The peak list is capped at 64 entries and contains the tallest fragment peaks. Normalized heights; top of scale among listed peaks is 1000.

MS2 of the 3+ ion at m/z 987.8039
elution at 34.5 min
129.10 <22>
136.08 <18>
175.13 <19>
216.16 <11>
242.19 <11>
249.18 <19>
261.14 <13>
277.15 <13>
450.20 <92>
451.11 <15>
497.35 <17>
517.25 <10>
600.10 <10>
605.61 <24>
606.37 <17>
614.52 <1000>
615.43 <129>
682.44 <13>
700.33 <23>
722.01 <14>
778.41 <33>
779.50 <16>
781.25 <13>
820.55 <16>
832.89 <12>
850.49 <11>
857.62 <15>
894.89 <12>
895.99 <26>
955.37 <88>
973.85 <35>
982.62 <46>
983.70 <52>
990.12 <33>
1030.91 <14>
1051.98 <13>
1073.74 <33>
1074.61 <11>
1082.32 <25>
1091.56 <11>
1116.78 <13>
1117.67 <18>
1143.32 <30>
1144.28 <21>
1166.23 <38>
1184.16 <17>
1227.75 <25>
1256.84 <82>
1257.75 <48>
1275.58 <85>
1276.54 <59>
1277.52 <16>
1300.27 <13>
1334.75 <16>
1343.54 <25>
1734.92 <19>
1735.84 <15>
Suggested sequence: LYSSGSCTPPGLVGGSRDPPRQPSDMGSR 90%
Precursor mass error: +1.0 ppm; Explained intensity: 49%
Interpreted peaks: 614.52 [y11^2], 450.20 [y4], 1256.84 [b25^2], 895.99 [y27^3], 1343.54 [y27^2], 1082.32 [y21^2]

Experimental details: Organism(s): Mus musculus. The sample: strain: TX1072 female embryonic stem cell line or derived clone; material: embryonic stem cell nuclear extract; extract: anti-FLAG immunoprecipitation, on-bead digest. Digestion of the proteins employed trypsin. The measurements used Orbitrap Fusion as the mass spectrometer and HCD for fragmentation. The fragment scans are low resolution (about ±0.5 m/z).